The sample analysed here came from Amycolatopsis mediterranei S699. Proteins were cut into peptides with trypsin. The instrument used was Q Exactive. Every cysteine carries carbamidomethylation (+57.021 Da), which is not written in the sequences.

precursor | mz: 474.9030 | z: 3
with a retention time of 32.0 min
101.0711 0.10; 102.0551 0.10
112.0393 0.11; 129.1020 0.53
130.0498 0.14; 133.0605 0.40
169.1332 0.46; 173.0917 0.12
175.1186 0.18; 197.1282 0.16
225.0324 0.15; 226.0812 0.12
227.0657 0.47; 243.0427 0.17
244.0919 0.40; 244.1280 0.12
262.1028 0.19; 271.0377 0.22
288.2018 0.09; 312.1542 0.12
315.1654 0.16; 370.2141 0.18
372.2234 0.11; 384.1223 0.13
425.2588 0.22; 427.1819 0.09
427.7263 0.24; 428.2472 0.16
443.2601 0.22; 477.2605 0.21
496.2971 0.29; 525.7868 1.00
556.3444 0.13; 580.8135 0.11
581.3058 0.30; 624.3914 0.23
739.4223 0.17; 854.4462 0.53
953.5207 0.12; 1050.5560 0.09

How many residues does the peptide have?
It has 12 residues.

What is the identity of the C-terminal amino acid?
R, arginine.

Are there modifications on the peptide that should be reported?
Yes, this peptide has acetylation on the N-terminus.

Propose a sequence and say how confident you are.
[+42.0106]-SDQPVDDKAHIR (confidence 0.99)

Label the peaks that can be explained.
y1 175.1186 | y2 288.2018 | y3 425.2588 | y4 496.2971 | y5 624.3914 | y6 739.4223 | y6 2+ 370.2141 | y7 854.4462 | y7 2+ 427.7263 | y8 953.5207 | y8 2+ 477.2605 | y9 1050.5560 | y9 2+ 525.7868 | b1 130.0498 | y10-H2O 2+ 580.8135 | y10-NH3 2+ 581.3058 | b2-H2O 227.0657 | a1 102.0551 | internal PV-CO 169.1332 | internal PV 197.1282 | internal DQ 244.0919 | internal DK 244.1280 | internal PVD 312.1542 | internal DKA 315.1654 | internal PVDD 427.1819 | imm(Q) 101.0711

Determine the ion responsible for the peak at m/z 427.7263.
Peak m/z 427.7263 -> y7 2+: the last 7 residues (DDKAHIR), charge 2+.